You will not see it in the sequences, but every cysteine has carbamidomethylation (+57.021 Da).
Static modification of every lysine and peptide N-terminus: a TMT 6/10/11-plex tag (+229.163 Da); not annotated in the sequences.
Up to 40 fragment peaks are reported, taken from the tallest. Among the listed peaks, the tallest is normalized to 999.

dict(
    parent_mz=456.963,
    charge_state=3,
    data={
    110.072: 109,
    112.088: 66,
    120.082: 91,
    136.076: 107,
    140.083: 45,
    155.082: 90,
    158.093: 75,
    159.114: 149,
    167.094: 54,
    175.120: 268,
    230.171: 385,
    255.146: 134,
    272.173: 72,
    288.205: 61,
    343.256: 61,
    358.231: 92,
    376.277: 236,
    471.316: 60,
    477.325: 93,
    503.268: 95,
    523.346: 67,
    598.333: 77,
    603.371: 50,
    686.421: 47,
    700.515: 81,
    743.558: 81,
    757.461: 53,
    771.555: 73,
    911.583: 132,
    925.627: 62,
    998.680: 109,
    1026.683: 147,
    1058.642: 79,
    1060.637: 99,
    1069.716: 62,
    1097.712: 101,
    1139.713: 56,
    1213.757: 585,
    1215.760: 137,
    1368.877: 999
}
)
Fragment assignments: 175.120 = y1 +R, 272.173 = y2 +P, 598.333 = y6, 343.256 = b1 +L, 700.515 = b2 +K, 771.555 = b3 +A, 925.627 = b5 +PG, 1026.683 = b6 +T, 1097.712 = b7 +A, 158.093 = y1-NH3, 255.146 = y2-NH3, 743.558 = a3, 998.680 = a6, 1069.716 = a7, 1368.877 = prec, 112.088 = R-NH3 immonium, 230.171 = intact tag
Sequence: LKAPGTAPR
Chance of being right: 99%
Alternative assignments: none
Monoisotopic mass: 1367.8655 Da
Matched intensity: 52%
Bonds covered: 7 of 8
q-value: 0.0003
Protein match: Chaperone SurA (surA, Q0KEA9)
Protein positions: 36-44
Organism: Cupriavidus necator
Peptide ends: one end was not made by the enzyme
Residues the ladder does not order: P4-G5

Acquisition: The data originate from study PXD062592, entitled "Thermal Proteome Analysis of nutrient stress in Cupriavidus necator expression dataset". The sample was taken from Cupriavidus necator H16. Recorded for this sample: strain: H16; material: cells. Digested with trypsin. Recorded on Q Exactive. Charge deconvolution was applied to those fragments whose charge was readable.